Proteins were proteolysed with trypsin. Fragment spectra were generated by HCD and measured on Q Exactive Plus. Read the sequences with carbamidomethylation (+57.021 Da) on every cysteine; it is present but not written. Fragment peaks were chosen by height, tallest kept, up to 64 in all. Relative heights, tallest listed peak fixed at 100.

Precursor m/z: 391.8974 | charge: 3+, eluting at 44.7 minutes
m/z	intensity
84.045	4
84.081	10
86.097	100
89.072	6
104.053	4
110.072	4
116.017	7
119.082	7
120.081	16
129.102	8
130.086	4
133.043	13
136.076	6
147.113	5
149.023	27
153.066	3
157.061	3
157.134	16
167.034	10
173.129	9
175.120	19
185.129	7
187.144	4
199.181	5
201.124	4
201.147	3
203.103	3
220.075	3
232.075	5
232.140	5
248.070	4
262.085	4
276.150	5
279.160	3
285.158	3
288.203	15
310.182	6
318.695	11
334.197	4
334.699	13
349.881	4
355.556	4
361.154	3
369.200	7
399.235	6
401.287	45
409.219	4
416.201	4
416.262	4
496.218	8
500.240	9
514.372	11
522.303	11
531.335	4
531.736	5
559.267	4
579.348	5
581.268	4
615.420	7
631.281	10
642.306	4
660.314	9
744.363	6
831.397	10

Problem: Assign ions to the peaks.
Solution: immonium Q-NH3 (84.045); immonium K-NH3 (84.081); immonium L/I (86.097); immonium C(cam) (133.043); y1 (175.120); y3++ (201.147); y2 (288.203); b4 (399.235); y3 (401.287); y4 (514.372); b5 (559.267); y5 (615.420); b6-H2O (642.306); b6 (660.314)

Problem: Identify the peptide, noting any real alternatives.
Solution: KAQACTILLR - 99%
Likely interfering peptide: LACSLMMHGR/3 at m/z 392.52, with b2 (185.129); y2 (232.140); y3 (369.200); y4 (500.240); y5 (631.281); y6 (744.363); y7 (831.397)